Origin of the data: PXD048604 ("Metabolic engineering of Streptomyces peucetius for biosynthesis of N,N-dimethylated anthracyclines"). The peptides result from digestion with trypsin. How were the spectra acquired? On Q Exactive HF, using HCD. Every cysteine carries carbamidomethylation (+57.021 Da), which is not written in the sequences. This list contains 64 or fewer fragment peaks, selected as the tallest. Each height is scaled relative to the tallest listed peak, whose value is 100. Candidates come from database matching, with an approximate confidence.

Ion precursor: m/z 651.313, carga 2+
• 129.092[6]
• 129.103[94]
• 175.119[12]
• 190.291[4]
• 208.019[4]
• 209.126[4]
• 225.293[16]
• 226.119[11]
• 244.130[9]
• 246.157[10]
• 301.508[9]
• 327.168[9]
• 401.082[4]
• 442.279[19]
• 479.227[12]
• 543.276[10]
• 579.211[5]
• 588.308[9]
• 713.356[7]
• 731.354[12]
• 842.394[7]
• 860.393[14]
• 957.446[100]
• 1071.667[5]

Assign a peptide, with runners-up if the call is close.
TDKPECEPVAR
Match probability: 99%
Other contenders: none

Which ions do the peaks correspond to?
957.446 y8, 442.279 y4, 860.393 y7, 731.354 y6, 479.227 y8(2+), 175.119 y1, 246.157 y2, 543.276 y9(2+), 244.130 internal-DK, 327.168 b3-H2O, 842.394 y7-H2O